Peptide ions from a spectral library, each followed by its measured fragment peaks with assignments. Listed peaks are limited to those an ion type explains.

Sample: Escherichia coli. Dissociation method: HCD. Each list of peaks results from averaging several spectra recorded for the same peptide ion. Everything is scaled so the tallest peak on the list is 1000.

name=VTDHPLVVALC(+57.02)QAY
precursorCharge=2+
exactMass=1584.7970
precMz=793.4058
      m/z      相対強度        帰属
  133.043       423 imm C(cam)
  136.076       251     imm Y
  173.129       121        a2
  182.081       328        y1
  183.113       108     b2-18
  200.103       110 internal-QA
  201.124       102        b2
  253.118       135        y2
  274.122       108 internal-LC(+57.02)
  289.096       596 internal-C(+57.02)Q
  360.133       203 internal-C(+57.02)QA
  363.166       167     y3-18
  425.214       131        a4
  453.207       183        b4
  466.766       152      b9^2
  663.346       245        b6
  734.420       127        a7
  762.414       513        b7
  861.487       526        b8
  932.521      1000        b9
 1045.605       558       b10
 1205.633       150       b11
END
Est. probability: 0.99

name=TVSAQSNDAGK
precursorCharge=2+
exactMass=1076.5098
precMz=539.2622
      m/z      相対強度        帰属
  101.071       119     imm Q
  129.102       235     y1-18
  130.087        88     y1-17
  147.113       234        y1
  173.129      1000        a2
  201.124       169        b2
  204.134        96        y2
  275.172       108        y3
  373.172        73     y4-17
  390.199        74        y4
  504.244        80        y5
  591.274       147        y6
  702.306        63     y7-17
  877.401       181        y9
END
Est. probability: 0.99

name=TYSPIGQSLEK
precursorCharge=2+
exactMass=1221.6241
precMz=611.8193
      m/z      相対強度        帰属
   86.097       498   imm L/I
  101.072        95     imm Q
  129.103       208     y1-18
  130.087        87     y1-17
  136.076       209     imm Y
  147.113       135        y1
  157.098        93 internal-SP-28
  183.150       167 internal-PI-28
  185.093       113 internal-SP
  211.145        93 internal-PI
  215.140       216 internal-LE-28
  237.124      1000        a2
  243.135       132 internal-LE
  265.119       352        b2
  436.249       241      y8^2
  470.760        87   y9-18^2
  476.272        86        y4
  661.353       352        y6
  774.438       136        y7
  871.490       397        y8
  958.523       314        y9
END
Est. probability: 0.99